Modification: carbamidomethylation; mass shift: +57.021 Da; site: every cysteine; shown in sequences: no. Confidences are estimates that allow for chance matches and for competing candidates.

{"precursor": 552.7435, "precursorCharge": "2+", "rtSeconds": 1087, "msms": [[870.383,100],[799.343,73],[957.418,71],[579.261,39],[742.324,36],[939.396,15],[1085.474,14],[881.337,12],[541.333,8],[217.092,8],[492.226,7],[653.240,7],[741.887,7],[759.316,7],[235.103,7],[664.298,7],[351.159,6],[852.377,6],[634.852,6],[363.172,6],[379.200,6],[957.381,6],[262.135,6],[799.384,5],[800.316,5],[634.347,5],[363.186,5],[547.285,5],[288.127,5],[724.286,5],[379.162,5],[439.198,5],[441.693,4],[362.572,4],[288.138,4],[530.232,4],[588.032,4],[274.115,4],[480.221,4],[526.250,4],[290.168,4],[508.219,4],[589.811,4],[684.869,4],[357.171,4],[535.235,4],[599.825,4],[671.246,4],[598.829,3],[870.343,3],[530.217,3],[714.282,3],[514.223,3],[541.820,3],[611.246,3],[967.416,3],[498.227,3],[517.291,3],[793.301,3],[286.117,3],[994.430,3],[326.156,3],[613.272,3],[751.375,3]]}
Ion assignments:
| m/z | ion |
|---|---|
| 262.135 | y2 |
| 363.186 | y3 |
| 492.226 | y4 |
| 579.261 | y5 |
| 742.324 | y6 |
| 799.343 | y7 |
| 870.383 | y8 |
| 957.418 | y9 |
| 235.103 | b2 |
| 363.172 | b4 |
| 613.272 | b6 |
| 852.377 | y8-H2O |
| 939.396 | y9-H2O |
| 288.138 | b3-H2O |
| 508.219 | b5-H2O |
| 724.286 | b7-H2O |
| 379.162 | int(SAGY) |
Best match: FSAGYSETDK [99%]
Mods: none; Elemental formula: C48H69N11O19; Matched intensity: 63%; Bond coverage: 8 of 9; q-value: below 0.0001; Species: Caulobacter vibrioides; Order taken from the database: D9-K10

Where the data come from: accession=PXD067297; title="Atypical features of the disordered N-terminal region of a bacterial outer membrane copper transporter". Organism of origin: Caulobacter vibrioides NA1000. Conditions of this sample: strain: NA1000; medium: PYE. Digestion protease: trypsin. Note that the instrument was timsTOF Pro.